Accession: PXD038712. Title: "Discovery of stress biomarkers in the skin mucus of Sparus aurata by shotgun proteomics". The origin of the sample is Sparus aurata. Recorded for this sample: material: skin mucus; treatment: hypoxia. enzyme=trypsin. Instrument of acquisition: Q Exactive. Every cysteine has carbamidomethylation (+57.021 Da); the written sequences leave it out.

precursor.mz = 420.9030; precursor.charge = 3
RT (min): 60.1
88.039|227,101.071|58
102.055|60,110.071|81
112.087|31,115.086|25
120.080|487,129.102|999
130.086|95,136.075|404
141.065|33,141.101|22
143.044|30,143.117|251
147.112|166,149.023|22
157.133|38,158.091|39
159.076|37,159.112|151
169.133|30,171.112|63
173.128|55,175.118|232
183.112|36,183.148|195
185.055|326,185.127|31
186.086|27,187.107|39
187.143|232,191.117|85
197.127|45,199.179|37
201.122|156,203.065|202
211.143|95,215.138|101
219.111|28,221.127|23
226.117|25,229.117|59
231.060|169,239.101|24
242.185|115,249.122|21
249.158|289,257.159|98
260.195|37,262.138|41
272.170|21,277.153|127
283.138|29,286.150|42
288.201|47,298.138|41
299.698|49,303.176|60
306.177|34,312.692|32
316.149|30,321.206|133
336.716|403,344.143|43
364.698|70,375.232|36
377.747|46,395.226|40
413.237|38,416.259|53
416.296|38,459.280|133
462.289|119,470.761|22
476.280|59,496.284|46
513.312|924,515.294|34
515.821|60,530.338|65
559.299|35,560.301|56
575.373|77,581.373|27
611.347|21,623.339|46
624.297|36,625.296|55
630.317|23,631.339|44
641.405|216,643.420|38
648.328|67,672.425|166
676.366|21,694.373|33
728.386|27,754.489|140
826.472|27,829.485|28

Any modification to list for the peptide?
Nope.

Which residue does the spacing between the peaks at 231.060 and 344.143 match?
Delta = 113.083; match: leucine or isoleucine (L/I) (residue mass 113.084).

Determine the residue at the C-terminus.
Arginine, written R.

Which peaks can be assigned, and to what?
  175.118 y1
  303.176 y2
  416.259 y3
  513.312 y4
  257.159 y4^2+
  641.405 y5
  321.206 y5^2+
  754.489 y6
  377.747 y6^2+
  459.280 y7^2+
  515.821 y8^2+
  231.060 b2
  344.143 b3
  158.091 y1-NH3
  286.150 y2-NH3
  496.284 y4-NH3
  312.692 y5-NH3^2+
  470.761 b8-H2O^2+
  88.039 a1
  203.065 a2
  316.149 a3
  101.071 immonium Q
  112.087 immonium R-NH3
  136.075 immonium Y

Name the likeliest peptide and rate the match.
DDLYLKPIQR
Certainty: very high, 99%
Likely also present: LSVEADIGGLKR (3+, m/z 419.91): b2 201.122, y3 416.296, y5 530.338, y6 643.420, y8 829.485